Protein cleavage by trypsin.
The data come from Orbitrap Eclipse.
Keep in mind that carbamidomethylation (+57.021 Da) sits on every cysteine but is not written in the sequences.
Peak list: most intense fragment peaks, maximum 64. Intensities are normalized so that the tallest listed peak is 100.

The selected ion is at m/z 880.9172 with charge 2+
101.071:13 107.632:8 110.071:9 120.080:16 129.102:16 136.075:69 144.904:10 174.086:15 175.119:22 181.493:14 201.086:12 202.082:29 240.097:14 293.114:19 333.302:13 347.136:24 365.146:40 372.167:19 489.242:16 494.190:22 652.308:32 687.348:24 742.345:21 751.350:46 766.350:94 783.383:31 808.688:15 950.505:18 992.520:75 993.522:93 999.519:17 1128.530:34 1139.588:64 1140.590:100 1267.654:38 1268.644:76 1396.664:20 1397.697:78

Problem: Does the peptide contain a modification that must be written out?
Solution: None to report.

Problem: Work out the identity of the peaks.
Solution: 101.071 -> immonium Q | 120.080 -> immonium F | 136.075 -> immonium Y | 174.086 -> a2 | 175.119 -> y1 | 202.082 -> b2 | 293.114 -> YE internal | 347.136 -> b3-H2O | 365.146 -> b3 | 489.242 -> y4 | 494.190 -> b4 | 652.308 -> y5 | 766.350 -> y6 | 992.520 -> y8 | 993.522 -> y8 13C | 1139.588 -> y9 | 1267.654 -> y10

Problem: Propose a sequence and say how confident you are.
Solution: NSYEQFLINYANER
Probability: 99%
Other contenders: none

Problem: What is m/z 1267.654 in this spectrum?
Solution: The peak at m/z 1267.654 belongs to y10, i.e. the last 10 residues (QFLINYANER), charge 1+.

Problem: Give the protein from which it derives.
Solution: Myosin H (TGME49_243250, A0A125YQD4), residues 468 to 481.